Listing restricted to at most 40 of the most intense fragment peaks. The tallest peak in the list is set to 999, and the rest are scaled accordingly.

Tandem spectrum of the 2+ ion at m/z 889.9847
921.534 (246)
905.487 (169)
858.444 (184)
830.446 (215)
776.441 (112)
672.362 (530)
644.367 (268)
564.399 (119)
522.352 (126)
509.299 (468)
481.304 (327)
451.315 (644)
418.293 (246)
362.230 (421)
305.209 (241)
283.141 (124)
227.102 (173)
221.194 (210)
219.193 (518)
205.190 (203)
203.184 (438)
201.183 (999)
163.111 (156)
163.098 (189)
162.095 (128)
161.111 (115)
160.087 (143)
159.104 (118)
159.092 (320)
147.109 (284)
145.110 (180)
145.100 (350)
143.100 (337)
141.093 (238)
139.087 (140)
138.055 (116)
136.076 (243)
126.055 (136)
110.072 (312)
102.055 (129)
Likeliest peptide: [iTRAQ8plex]-GFYWPEMLK[iTRAQ8plex]
How sure: very high
Modifications: an iTRAQ 8-plex tag on the N-terminus and an iTRAQ 8-plex tag on K9 | Formula: C72[13C]14H127N17[15N]2O19S | Theoretical neutral mass: 1777.9687 Da | Error: -7.8 ppm | Intensity explained: 41% | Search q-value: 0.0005 | Source protein: Secreted frizzled-related protein 1 (SFRP1, Q8N474) | Protein positions: 148-156 | Organism: Homo sapiens | Measured neutral mass: 1777.955 Da | Cleavage: one end was not made by the enzyme | Residues whose order the peaks leave open: P5-M7
Assignments:
y1: 451.315
y2: 564.399
y5: 921.534
b1: 362.230
b2: 509.299
b3: 672.362
b4: 858.444
a2: 481.304
a3: 644.367
a4: 830.446
immonium E: 102.055
immonium Y: 136.076
immonium W: 159.092
cleaved tag: 305.209

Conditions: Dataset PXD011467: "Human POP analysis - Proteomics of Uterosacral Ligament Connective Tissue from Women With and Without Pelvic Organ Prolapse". Species of origin: Homo sapiens. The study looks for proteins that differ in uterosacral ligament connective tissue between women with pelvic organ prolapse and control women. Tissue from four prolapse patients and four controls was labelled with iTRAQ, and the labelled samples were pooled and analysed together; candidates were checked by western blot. Sample details: material: uterosacral ligament connective tissue. The peptides result from digestion with trypsin. The measurements were made on Q Exactive.